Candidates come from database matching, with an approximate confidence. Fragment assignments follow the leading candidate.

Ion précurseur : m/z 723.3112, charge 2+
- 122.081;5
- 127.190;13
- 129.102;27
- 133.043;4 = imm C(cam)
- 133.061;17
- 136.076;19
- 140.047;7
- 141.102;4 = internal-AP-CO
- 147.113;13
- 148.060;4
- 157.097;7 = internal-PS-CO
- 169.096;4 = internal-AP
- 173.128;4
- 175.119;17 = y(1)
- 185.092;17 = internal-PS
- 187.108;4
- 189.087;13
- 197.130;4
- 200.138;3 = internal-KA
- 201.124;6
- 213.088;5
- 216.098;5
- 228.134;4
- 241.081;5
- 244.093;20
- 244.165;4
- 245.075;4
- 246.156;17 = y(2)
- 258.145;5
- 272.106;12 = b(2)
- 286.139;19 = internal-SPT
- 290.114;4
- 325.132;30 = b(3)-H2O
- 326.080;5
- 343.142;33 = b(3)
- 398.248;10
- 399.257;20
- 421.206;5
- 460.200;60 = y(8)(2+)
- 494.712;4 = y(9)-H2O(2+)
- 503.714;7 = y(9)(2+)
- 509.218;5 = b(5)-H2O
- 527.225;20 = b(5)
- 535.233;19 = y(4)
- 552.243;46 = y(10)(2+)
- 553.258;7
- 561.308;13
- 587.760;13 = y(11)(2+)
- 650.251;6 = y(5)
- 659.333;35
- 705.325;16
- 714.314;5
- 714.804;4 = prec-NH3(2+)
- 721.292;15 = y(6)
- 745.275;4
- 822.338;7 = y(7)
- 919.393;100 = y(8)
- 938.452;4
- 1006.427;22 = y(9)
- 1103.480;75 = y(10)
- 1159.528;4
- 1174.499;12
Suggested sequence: C(+39.99)KAPSPTADC(+57.02)EAR (confidence 0.75)
Precursor neutral mass: 1444.608 Da

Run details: Enzyme used for proteolysis: trypsin. Fragmentation used: HCD.